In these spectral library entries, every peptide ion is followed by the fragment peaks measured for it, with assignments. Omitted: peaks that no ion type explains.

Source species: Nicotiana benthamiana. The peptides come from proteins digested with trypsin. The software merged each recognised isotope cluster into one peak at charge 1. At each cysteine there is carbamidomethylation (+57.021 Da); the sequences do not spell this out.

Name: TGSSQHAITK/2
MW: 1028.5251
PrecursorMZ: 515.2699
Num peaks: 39
101.071 2 immonium Q
110.071 2 immonium H
129.102 15 y1-H2O+
130.086 9 y1-NH3+
131.081 12 a2+
147.113 19 y1+
159.076 26 b2+
209.103 2 int. HA
218.113 2 a3+
228.098 3 b3-H2O+
230.150 5 y2-H2O+
246.108 6 b3+
248.160 25 y2+
315.130 2 b4-H2O+
322.187 1 int. HAI
335.149 1 b7++
361.244 6 y3+
424.193 2 int. SQHA
432.281 9 y4+
443.188 2 b5-H2O+
569.340 16 y5+
570.259 2 a6+
598.256 4 b6+
641.300 3 a7+
651.284 4 b7-H2O+
669.294 15 b7+
680.374 2 y6-NH3+
697.398 6 y6+
754.383 3 a8+
764.367 5 b8-H2O+
782.378 16 b8+
784.431 25 y7+
853.451 11 y8-H2O+
865.415 5 b9-H2O+
871.462 49 y8+
883.424 6 b9+
910.472 7 y9-H2O+
928.483 40 y9+
1029.530 100 precursor+
Est. probability: 99%

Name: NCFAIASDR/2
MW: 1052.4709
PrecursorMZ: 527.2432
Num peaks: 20
120.081 17 immonium F
133.043 9 immonium C(cam)
158.092 6 y1-NH3+
159.076 5 int. AS
175.119 32 y1+
247.086 9 a2+
258.054 6 b2-NH3+
275.081 42 b2+
377.177 11 y3+
379.142 5 int. CFA
405.123 6 b3-NH3+
422.149 20 b3+
431.189 4 y4-NH3+
448.215 50 y4+
476.161 5 b4-NH3+
493.186 8 b4+
561.298 48 y5+
632.336 73 y6+
779.404 100 y7+
939.431 7 y8+
Est. probability: 99%

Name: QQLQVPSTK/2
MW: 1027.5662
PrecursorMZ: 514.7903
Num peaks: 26
101.071 16 a1+
129.102 23 y1-H2O+
130.086 10 y1-NH3+
147.113 23 y1+
169.134 4 int. VP-CO
197.128 5 int. VP
228.134 4 int. QV
239.113 10 b2-H2O+
240.098 27 b2-NH3+
242.150 19 int. QL
248.160 16 y2+
257.124 9 b2+
325.188 7 int. QVP
335.191 6 y3+
353.182 20 b3-NH3+
414.234 11 y4-H2O+
432.245 100 y4+
480.256 10 b4-H2O+
481.239 11 b4-NH3+
531.314 35 y5+
579.324 22 b5-H2O+
641.364 3 y6-H2O+
642.346 17 y6-NH3+
659.372 18 y6+
763.411 4 b7-H2O+
772.457 36 y7+
Est. probability: 99%

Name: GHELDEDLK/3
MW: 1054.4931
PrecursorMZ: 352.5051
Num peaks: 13
102.055 28 immonium E
110.071 21 immonium H
129.102 100 y1-H2O+
130.086 58 y1-NH3+
147.113 97 y1+
195.087 20 b2+
260.197 43 y2+
324.130 37 b3+
375.223 14 y3+
419.205 12 b4-H2O+
437.214 10 b4+
486.255 8 y4-H2O+
552.242 10 b5+
Est. probability: 99%

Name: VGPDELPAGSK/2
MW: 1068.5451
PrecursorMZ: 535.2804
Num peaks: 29
127.086 7 int. GP-CO
129.102 8 a2+
130.086 2 y1-NH3+
147.113 5 y1+
155.081 5 int. GP
157.097 6 b2+
169.097 1 int. PA
185.092 3 int. PD-CO
213.087 8 int. PD
234.144 1 y2+
270.110 6 int. GPD
291.166 3 y3+
342.129 6 int. PDE
362.203 2 y4+
369.176 1 b4+
399.151 3 int. GPDE
441.247 1 y5-H2O+
455.214 3 int. PDEL
459.256 37 y5+
480.208 1 b5-H2O+
572.340 14 y6+
683.365 2 y7-H2O+
701.382 16 y7+
798.395 2 y8-H2O+
816.409 32 y8+
895.450 4 y9-H2O+
913.462 100 y9+
952.473 4 y10-H2O+
970.484 46 y10+
Est. probability: 99%